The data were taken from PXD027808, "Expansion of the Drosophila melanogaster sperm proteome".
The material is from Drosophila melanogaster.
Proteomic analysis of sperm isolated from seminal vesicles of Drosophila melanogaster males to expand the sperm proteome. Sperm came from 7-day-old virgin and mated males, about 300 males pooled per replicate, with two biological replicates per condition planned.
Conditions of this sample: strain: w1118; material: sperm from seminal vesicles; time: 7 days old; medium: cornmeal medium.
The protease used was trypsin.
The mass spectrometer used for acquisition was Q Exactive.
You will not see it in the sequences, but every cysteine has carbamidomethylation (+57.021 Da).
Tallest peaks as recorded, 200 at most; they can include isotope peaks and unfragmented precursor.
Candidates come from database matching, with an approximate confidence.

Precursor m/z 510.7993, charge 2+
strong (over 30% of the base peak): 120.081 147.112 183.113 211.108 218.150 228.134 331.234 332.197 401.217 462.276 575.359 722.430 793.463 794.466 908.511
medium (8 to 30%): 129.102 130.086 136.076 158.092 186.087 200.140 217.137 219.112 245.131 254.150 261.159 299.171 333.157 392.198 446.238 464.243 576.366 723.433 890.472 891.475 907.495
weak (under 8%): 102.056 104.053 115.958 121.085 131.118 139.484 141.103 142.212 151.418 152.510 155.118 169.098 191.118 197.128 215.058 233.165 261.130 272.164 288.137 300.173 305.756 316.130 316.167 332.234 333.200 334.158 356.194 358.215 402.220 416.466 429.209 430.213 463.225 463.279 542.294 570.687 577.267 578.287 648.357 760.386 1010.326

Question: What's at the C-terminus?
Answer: Lysine [K].

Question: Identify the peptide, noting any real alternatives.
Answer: LNAFLMIAK
Estimated confidence: near certain

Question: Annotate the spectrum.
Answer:
b2: 228.134
y7: 793.463
y5: 575.359
y7 isotope: 794.466
y6: 722.430
y2: 218.150
y4: 462.276
int(AFL): 332.197
b2-NH3: 211.108
immonium F: 120.081
y3: 331.234
y1: 147.112
y6 isotope: 723.433
int(LM): 245.131
y5 isotope: 576.366
y1-H2O: 129.102
a2: 200.140
int(FL): 261.159
b3: 299.171
int(AF): 219.112
y8: 907.495
int(FLM): 392.198
y1-NH3: 130.086
int(LM-CO): 217.137
int(NAF): 333.157
int(NA-CO): 158.092
b4: 446.238
y8-NH3: 890.472
y8-NH3 isotope: 891.475
int(NA): 186.087
b4-NH3: 429.209
int(AF-CO): 191.118
int(MIA): 316.167
int(LMI): 358.215
int(FL-CO): 233.165
b4-NH3 isotope: 430.213
b5-NH3: 542.294
immonium M: 104.053
immonium F isotope: 121.085
y4 isotope: 463.279
int(NAF) isotope: 334.158
y3 isotope: 332.234
b3 isotope: 300.173
int(AFL) isotope: 333.200

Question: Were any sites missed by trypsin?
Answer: Zero missed sites.

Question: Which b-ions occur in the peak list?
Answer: b2, b3 and b4.